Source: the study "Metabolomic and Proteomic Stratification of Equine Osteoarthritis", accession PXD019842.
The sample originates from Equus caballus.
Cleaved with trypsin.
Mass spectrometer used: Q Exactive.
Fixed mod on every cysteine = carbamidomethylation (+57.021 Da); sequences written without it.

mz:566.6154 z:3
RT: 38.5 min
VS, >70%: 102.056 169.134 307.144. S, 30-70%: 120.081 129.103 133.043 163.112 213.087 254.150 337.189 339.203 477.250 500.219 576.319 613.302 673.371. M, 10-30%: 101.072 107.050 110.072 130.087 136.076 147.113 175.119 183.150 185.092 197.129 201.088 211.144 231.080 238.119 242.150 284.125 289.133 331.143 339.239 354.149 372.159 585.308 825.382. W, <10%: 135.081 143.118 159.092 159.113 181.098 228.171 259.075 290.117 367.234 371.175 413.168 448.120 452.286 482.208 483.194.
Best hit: CPLQ[+0.9840]LPDAEPVGICK [medium, 80%]
Neutral mass: 1696.824 Da
Labelled peaks: 147.11 -> y1 | 307.14 -> y2 | 477.25 -> y4 | 576.32 -> y5 | 673.37 -> y6 | 337.19 -> y6++ | 371.18 -> b3 | 500.22 -> b4 | 613.30 -> b5 | 825.38 -> b7 | 129.10 -> y1-H2O | 130.09 -> y1-NH3 | 289.13 -> y2-H2O | 290.12 -> y2-NH3 | 482.21 -> b4-H2O | 483.19 -> b4-NH3 | 133.04 -> a1 | 585.31 -> a5 | 254.15 -> int PVG | 284.13 -> int PDA | 331.14 -> int GIC | 367.23 -> int PVGI | 413.17 -> int PDAE | 102.06 -> imm. E